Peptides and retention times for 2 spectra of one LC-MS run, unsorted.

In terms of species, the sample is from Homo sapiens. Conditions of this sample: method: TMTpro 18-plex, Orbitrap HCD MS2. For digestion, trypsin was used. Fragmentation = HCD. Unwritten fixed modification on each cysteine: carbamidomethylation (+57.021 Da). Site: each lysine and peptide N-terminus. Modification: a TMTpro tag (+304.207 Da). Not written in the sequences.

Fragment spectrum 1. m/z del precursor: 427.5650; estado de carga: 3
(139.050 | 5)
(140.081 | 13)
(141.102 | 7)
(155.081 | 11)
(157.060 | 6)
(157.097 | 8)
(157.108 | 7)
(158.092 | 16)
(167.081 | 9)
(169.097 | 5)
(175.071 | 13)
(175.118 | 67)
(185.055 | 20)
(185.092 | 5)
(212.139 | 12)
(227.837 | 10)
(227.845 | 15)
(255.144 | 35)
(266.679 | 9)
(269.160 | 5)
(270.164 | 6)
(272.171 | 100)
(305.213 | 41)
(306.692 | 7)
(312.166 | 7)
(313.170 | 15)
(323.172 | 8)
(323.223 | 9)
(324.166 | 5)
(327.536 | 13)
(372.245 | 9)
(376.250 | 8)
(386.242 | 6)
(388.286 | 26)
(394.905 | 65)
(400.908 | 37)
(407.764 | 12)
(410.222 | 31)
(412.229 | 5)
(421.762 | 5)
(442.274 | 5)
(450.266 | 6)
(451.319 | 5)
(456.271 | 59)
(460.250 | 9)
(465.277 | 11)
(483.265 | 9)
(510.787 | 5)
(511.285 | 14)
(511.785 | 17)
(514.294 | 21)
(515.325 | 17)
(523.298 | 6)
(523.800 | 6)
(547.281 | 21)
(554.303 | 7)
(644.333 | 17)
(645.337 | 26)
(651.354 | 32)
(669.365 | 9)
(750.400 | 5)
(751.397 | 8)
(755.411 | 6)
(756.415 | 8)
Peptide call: ARPAAAS(ph)PR
How sure: 0.99
Fragment assignments: 141.10 int(PA-28), 157.11 y_1-18, 158.09 y_1-17, 169.10 int(PA), 175.12 y_1, 255.14 y_2-17, 266.68 b_2^2, 272.17 y_2, 305.21 whole tag, 306.69 b_3-17^2, 376.25 b_1, 386.24 b_5^2, 394.91 parent-98^3, 412.23 y_4-98, 421.76 b_6^2, 456.27 b_7-98^2, 483.27 y_5-98, 515.33 b_2-17, 554.30 y_6-98, 651.35 y_7-98
tR = 66.2 min

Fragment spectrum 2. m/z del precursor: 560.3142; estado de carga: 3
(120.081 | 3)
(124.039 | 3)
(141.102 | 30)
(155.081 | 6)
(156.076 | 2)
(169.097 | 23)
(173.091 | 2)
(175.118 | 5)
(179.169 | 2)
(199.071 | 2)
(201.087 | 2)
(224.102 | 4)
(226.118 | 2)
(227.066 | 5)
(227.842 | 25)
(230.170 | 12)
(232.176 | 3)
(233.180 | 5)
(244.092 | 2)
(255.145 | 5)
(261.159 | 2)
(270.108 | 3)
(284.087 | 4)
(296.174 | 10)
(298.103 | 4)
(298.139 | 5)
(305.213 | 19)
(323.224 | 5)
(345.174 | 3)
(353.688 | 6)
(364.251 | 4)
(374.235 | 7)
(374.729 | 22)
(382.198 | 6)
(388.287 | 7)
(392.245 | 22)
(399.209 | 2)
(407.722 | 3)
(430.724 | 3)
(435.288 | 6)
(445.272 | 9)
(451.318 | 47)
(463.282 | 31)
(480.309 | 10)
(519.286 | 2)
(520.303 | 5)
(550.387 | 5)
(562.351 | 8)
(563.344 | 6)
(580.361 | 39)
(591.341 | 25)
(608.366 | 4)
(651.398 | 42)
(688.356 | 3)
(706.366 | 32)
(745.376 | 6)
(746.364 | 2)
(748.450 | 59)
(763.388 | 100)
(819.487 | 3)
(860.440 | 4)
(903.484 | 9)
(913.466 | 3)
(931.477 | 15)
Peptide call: SAQDGPAPAEK
How sure: 0.99
Fragment assignments: 141.10 int(PA-28), 155.08 int(GP), 169.10 int(PA), 173.09 int(AE-28), 201.09 int(AE), 226.12 int(GPA), 244.09 int(QD), 270.11 int(DGP), 298.14 int(PAE), 305.21 whole tag, 364.25 a_1, 374.73 y_4^2, 392.25 b_1, 435.29 a_2, 445.27 b_2-18, 451.32 y_1, 463.28 b_2, 562.35 y_2-18, 563.34 a_3, 580.36 y_2, 591.34 b_3, 651.40 y_3, 688.36 b_4-18, 706.37 b_4, 745.38 b_5-18, 746.36 b_5-17, 748.45 y_4, 763.39 b_5, 819.49 y_5, 860.44 b_6, 903.48 a_7, 913.47 b_7-18, 931.48 b_7
tR = 94.5 min